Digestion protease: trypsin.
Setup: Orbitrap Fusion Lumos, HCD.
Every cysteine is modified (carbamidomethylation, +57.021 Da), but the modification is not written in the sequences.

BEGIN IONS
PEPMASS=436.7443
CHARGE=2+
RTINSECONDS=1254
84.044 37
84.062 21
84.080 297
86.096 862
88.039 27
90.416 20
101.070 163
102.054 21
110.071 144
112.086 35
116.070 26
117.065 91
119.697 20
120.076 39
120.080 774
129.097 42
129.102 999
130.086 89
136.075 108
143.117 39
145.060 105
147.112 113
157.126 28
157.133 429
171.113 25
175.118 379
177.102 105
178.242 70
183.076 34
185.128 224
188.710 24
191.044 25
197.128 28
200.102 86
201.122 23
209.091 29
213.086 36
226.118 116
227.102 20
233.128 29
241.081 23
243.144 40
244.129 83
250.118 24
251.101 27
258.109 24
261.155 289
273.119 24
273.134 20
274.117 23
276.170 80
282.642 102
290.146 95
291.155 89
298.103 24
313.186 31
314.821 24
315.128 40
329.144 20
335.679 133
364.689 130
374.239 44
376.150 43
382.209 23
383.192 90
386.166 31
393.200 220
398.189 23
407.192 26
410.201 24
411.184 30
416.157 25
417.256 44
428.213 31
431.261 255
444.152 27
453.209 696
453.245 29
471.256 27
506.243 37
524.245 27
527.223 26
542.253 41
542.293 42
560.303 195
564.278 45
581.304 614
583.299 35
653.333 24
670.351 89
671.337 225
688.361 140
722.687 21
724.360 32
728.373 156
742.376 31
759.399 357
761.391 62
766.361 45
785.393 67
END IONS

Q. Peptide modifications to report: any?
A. No modification to report.

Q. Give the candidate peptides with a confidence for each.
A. LAQEGINK (confident, 99%)

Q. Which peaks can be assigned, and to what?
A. y1 at 147.112, y2 at 261.155, y3 at 374.239, y4 at 431.261, y5 at 560.303, y6 at 688.361, y7 at 759.399, b2 at 185.128, b3 at 313.186, y1-18 at 129.102, y1-17 at 130.086, y2-18 at 243.144, y2-17 at 244.129, y5-18 at 542.293, y6-18 at 670.351, y6-17 at 671.337, y6-18^2 at 335.679, y7-17 at 742.376, a2 at 157.133, internal QEG at 315.128, internal AQE at 329.144, internal AQEG at 386.166, internal QEGI at 428.213, imm. E-18 at 84.044, imm. K-17 at 84.080, imm. L/I at 86.096, imm. Q at 101.070, imm. E at 102.054

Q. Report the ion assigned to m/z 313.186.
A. m/z 313.186 = b3; the first 3 residues (LAQ), charge 1+.